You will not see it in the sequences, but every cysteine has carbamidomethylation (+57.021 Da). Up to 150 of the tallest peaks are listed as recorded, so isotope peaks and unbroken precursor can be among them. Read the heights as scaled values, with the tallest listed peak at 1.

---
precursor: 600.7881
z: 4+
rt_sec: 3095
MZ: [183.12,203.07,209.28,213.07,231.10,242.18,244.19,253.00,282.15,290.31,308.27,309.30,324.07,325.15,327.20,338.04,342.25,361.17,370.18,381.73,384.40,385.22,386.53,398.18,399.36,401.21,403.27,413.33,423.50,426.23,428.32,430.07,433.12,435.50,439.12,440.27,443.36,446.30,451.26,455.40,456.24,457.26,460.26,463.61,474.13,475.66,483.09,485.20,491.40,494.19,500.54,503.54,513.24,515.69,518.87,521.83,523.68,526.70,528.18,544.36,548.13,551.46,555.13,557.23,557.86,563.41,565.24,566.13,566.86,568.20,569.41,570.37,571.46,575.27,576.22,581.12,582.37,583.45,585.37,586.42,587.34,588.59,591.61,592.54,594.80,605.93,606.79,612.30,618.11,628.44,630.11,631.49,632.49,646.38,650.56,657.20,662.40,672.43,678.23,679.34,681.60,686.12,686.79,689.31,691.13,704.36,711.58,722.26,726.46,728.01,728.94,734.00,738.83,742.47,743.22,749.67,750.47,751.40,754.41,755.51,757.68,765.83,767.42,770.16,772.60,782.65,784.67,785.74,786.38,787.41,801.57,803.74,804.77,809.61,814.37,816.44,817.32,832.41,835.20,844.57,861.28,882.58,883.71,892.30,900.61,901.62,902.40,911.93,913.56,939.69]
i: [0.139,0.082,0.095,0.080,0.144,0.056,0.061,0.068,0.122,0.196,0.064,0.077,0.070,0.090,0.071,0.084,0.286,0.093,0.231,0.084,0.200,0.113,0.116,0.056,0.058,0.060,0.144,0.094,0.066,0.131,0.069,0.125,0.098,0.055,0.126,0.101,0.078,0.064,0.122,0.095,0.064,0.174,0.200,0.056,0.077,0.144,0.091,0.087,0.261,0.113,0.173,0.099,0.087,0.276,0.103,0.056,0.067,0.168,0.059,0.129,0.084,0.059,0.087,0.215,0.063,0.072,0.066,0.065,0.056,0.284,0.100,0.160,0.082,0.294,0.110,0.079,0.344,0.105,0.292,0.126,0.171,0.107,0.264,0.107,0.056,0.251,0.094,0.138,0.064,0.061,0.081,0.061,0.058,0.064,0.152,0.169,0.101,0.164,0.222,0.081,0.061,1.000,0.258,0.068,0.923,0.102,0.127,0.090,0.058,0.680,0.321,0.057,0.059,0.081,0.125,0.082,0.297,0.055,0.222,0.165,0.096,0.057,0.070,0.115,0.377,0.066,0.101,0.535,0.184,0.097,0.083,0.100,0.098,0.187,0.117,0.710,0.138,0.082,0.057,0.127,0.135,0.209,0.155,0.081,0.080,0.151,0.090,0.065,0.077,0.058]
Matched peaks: 686.12 = y12^2+; 342.25 = b3; 568.20 = b5; 754.41 = b6; 901.62 = b7; 244.19 = y2
Shortlist:
1. KNVPEWFEGGQM(ox)PLHMQMPK (prob. 50%)
2. KNVPEWFEGGQMPLHM(ox)QMPK (prob. 30%)
3. KNVPEWFEGGQMPLHMQM(ox)PK (prob. 15%)
The fragments leave the site open.
Protein match: Large ribosomal subunit protein uL15 (rplO, U1GDN6)
Protein's organism: Cutibacterium granulosum
Precursor neutral mass: 2399.123 Da

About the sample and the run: Sampled organism(s): Cutibacterium granulosum DSM 20700. Digest: trypsin. Instrument used: Orbitrap Fusion Lumos. Fragmentation used: CID. Fragment m/z values are accurate only to about 0.5.